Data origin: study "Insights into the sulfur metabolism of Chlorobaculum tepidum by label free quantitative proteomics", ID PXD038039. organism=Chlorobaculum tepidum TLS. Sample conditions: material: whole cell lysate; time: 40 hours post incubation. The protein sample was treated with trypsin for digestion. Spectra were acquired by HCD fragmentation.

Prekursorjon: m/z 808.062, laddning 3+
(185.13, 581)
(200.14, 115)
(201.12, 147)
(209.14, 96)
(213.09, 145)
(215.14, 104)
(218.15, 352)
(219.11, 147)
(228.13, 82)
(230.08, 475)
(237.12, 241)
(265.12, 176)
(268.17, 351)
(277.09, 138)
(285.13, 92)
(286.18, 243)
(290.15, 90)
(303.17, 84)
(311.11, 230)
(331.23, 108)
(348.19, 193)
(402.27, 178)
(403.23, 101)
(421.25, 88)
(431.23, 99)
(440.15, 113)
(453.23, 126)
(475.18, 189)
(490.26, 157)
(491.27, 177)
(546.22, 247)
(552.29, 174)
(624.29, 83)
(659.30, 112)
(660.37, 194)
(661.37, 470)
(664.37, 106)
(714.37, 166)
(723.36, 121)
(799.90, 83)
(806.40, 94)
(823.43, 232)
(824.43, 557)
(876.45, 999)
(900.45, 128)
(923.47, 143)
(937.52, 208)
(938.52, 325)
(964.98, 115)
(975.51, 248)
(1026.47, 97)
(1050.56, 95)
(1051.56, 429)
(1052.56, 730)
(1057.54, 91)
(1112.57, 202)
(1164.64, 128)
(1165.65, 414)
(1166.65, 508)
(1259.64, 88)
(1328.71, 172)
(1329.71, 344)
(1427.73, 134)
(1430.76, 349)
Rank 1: ALYM[Oxidation]ESIGNPAFHVPDFDAIAK
ID confidence: very strong, 99%
Other contenders: n/a
PTMs: oxidation on M4
Calculated monoisotopic mass: 2421.1675 Da
Bonds covered: 12 of 21
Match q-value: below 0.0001
Measured neutral mass: 2421.164 Da
What each peak is:
b_2 185.13
y_2-H2O 200.14
y_2-NH3 201.12
y_2 218.15
y_3 331.23
b_3 348.19
y_4 402.27
b_4-CH4SO 431.23
int(YM[Oxidation]E) 440.15
int(PAFH) 453.23
int(PDFD) 475.18
int(PDFDA) 546.22
int(PAFHV) 552.29
int(PDFDAI) 659.30
y_6 664.37
y_13++ 714.37
y_15++ 799.90
y_8 876.45
y_9 975.51
y_10 1112.57
y_11 1259.64
y_13 1427.73